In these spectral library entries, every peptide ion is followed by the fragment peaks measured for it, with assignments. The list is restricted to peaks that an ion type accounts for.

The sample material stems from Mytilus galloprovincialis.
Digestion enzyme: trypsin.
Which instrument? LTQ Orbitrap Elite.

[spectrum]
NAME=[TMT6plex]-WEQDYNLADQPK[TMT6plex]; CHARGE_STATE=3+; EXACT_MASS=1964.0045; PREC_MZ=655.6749
(101.07 5.1%) [Q immonium]
(136.08 50.6%) [Y immonium]
(230.17 68.0%) [cleaved tag]
(376.28 35.4%) [y1]
(388.25 4.1%) [a1]
(416.25 10.0%) [b1]
(473.33 79.1%) [y2]
(545.29 24.3%) [b2]
(584.36 16.5%) [y3-NH3]
(601.39 5.8%) [y3]
(716.42 8.4%) [y4]
(771.35 5.0%) [b4-NH3]
(787.45 5.0%) [y5]
(788.38 100.0%) [b4]
(923.44 5.4%) [a5]
(951.44 23.4%) [b5]
(1037.48 11.4%) [a6]
(1065.48 31.3%) [b6]
Certainty: 0.99

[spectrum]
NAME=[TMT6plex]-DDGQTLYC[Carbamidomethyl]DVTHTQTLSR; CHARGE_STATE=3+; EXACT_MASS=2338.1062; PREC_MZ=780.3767
(110.07 48.9%) [H immonium]
(133.04 8.8%) [C(cam) immonium]
(136.08 79.5%) [Y immonium]
(158.09 7.7%) [y1-NH3]
(175.12 27.7%) [y1]
(186.09 9.2%) [GQ internal]
(230.11 10.8%) [QT internal]
(230.17 41.8%) [cleaved tag]
(239.12 16.4%) [TH internal]
(245.13 10.0%) [y2-NH3]
(276.07 21.0%) [C[Carbamidomethyl]D internal]
(340.16 7.5%) [THT internal]
(345.20 14.9%) [b1]
(460.22 38.9%) [b2]
(476.28 12.3%) [y4]
(517.25 17.9%) [b3]
(586.33 9.1%) [y5-H2O]
(604.34 14.6%) [y5]
(617.31 23.9%) [a4]
(645.31 92.9%) [b4]
(705.39 27.6%) [y6]
(718.36 19.6%) [a5]
(728.34 30.5%) [b5-H2O]
(746.35 100.0%) [b5]
(842.45 39.3%) [y7]
(859.43 44.6%) [b6]
(943.50 19.1%) [y8]
(1030.99 11.4%) [b16-NH3 2+]
(1297.55 20.2%) [b9]
(1317.61 24.8%) [y11]
Certainty: 0.99